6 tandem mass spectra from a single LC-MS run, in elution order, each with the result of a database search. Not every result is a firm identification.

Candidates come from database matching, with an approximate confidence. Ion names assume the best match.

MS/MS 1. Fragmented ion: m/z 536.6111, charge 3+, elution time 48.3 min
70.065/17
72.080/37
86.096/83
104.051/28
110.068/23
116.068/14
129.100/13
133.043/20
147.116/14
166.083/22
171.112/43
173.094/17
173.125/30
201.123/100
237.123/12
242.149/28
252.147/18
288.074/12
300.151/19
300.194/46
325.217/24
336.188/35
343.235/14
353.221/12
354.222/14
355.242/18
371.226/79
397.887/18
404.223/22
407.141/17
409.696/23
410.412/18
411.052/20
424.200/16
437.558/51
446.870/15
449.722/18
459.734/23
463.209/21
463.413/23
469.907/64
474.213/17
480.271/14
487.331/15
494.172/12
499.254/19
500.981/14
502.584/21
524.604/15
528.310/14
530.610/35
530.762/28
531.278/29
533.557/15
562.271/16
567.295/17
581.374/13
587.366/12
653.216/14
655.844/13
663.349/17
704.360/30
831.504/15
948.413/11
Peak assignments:
70.065: imm(P)
86.096: imm(L/I)
173.125: a2
201.123: b2
404.223: y4
437.558: y12+++
469.907: y13+++
474.213: y9++
530.610: p-H2O+++
530.762: y10++
567.295: y5
655.844: y12++
704.360: y6
Proposed sequence: LSPHILGEGHYGTAR
Confidence in the match: 90%
Mods: none
Precursor mass error: -6.3 ppm
Share of listed intensity explained: 33%
Specificity: one end was not made by the enzyme

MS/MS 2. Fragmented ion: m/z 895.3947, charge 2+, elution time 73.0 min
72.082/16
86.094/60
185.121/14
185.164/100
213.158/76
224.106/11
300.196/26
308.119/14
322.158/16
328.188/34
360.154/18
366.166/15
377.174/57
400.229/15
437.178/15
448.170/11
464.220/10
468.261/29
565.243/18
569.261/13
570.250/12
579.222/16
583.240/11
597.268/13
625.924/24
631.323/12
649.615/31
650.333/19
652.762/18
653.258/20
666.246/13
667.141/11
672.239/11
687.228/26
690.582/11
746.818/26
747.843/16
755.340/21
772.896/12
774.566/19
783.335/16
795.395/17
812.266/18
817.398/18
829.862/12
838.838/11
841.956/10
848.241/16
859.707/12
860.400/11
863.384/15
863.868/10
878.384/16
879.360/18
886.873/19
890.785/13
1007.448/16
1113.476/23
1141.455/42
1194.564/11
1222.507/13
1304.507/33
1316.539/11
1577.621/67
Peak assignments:
72.082: imm(V)
86.094: imm(L/I)
185.164: a2
213.158: b2
300.196: b3
360.154: y3-NH3
377.174: y3
437.178: int SWY
468.261: b4-H2O
597.268: y5
631.323: b5-H2O
652.762: y10++
653.258: y10++ iso1
783.335: y6
829.862: y13-H2O++
838.838: y13++
860.400: b7-H2O
878.384: b7
886.873: p-NH3++
1007.448: b8
1141.455: y9
1304.507: y10
1577.621: y12
Proposed sequence: LVSWYDNEWGYSS(fo)R
Confidence in the match: 45%
Competing matches: LVSWYDNEWGYS(fo)SR (45%)
Same sequence; the site is what is uncertain.

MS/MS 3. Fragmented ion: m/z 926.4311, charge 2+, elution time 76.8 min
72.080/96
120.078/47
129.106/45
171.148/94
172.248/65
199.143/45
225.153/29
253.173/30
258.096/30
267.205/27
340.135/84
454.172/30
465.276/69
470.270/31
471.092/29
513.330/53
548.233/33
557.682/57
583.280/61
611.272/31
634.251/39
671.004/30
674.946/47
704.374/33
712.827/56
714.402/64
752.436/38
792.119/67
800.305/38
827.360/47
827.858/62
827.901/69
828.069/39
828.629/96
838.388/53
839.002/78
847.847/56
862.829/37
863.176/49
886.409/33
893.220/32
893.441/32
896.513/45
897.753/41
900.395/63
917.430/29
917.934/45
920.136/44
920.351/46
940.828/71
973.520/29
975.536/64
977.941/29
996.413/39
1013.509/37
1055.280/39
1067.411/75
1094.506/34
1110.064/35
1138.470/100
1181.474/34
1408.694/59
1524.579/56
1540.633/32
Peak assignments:
72.080: imm(V)
120.078: imm(F)
171.148: a2
199.143: b2
611.272: y5
827.360: y15++
827.858: y15++ iso1
917.430: p-H2O++
917.934: p-H2O++ iso1
1067.411: y9
1094.506: b11
1138.470: y10
1540.633: y14
Proposed sequence: VVIGMDVAASEFYGEDK with a sodium ion in place of a proton (+21.982 Da) (unlocalised)
Confidence in the match: 40%

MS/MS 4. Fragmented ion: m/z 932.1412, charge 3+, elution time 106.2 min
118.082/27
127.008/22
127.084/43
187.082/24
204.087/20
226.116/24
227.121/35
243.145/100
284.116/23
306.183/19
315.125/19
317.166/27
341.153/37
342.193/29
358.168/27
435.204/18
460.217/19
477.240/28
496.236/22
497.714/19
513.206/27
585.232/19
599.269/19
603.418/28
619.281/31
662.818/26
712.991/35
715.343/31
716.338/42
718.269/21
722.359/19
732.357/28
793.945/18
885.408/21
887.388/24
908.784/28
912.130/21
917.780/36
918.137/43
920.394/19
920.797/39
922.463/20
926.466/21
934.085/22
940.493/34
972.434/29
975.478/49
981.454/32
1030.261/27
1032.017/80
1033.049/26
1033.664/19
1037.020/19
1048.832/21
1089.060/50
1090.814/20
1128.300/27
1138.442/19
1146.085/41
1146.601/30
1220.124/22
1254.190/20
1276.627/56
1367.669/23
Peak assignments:
226.116: b2-NH3
243.145: b2
358.168: b3
619.281: b5
715.343: b6-NH3
722.359: y6
732.357: b6
885.408: y7
926.466: p-NH3+++
972.434: y8
975.478: y17++
1032.017: y18++
1037.020: b18++
1276.627: y22++
Proposed sequence: AK(carb)DFNILLDDVAITHLSYSPEFSR
Confidence in the match: 40%

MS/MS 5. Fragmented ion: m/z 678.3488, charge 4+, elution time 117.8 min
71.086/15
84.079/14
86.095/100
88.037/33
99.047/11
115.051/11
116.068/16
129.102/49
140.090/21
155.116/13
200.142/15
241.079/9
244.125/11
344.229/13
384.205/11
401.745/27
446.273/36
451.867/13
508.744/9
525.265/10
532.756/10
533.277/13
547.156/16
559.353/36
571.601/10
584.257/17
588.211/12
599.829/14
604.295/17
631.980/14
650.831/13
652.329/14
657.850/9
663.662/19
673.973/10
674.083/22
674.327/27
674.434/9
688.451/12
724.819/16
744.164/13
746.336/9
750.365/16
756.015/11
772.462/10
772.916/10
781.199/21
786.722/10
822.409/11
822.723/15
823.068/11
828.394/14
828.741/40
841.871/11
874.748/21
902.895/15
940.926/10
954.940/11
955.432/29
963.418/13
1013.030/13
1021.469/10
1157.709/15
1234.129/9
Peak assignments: none made
Proposed sequence: no peptide assigned

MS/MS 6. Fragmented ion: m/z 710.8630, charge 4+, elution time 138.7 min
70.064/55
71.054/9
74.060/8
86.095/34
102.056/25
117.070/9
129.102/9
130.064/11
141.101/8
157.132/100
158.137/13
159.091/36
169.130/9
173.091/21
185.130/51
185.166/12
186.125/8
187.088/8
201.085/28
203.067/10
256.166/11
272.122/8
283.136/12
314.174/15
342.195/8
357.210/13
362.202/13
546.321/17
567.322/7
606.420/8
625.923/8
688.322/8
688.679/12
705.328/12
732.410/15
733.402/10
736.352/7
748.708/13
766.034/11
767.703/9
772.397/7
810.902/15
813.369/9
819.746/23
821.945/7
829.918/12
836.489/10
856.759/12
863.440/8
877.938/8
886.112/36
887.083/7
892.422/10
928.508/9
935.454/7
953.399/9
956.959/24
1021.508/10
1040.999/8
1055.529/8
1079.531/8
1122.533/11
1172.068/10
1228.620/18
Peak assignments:
70.064: imm(P)
74.060: y1++
86.095: imm(L/I)
102.056: imm(E)
129.102: y1-H2O
157.132: a2
159.091: imm(W)
173.091: y4-NH3++
185.130: b2
201.085: int AE
203.067: int SD
256.166: b3
362.202: y4
546.321: y6
732.410: y7
877.938: y16++
928.508: y9
1021.508: y18++
1122.533: y20++
1172.068: y21++
1228.620: y22++
Proposed sequence: AIAELVSDWTNVVLAYEPVWAIGTGK with a potassium ion in place of a proton (+37.956 Da); the site is not settled
Confidence in the match: 40%

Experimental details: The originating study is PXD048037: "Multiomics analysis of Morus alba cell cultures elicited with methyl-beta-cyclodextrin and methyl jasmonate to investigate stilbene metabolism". Biological source: Morus alba. Conditions of this sample: material: suspension culture cells; extract: total protein, phenol extraction, tryptic digest. The digest was prepared with trypsin. Mass spectrometer: 6550 iFunnel Q-TOF LC/MS. Fragmentation method: CID.